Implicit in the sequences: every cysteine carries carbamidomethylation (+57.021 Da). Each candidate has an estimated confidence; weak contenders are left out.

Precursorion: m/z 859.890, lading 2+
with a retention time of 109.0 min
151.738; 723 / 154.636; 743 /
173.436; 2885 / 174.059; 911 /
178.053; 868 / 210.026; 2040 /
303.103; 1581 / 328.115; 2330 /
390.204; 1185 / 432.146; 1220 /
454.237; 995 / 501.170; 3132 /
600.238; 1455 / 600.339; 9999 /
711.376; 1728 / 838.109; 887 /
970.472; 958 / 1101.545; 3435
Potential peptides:
1. [Acetyl]-MEESVNQMQPLNEK (0.90)
Mods: acetylation on the N-terminus; Calculated mass: 1717.7651 Da; Intensity explained: 69%; Cleavages seen: 6 of 13; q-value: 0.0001; Protein: RNA-binding protein RO60 (RO60, P10155); Location: 1-14; Taxon: Homo sapiens; Neutral mass: 1717.765 Da; Order not shown by the fragments: S4-V5, N6-Q9, P10-L11, N12-K14
Explained peaks:
151.738; 723 n/a / 154.636; 743 n/a /
173.436; 2885 n/a / 174.059; 911 b1 /
178.053; 868 n/a / 210.026; 2040 n/a /
303.103; 1581 b2 / 328.115; 2330 n/a /
390.204; 1185 y3 / 432.146; 1220 b3 /
454.237; 995 n/a / 501.170; 3132 b4-H2O /
600.238; 1455 b5-H2O / 600.339; 9999 y5 /
711.376; 1728 y6-NH3 / 838.109; 887 n/a /
970.472; 958 y8-NH3 / 1101.545; 3435 y9

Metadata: Species sampled: Homo sapiens. Recorded for this sample: strain: Huh7.5; material: hepatoma cells; treatment: transfected with eYFP-ATZ; extract: GFP-Trap pull-down of eYFP-ATZ. Cleaved with trypsin. Note that fragmentation was by HCD.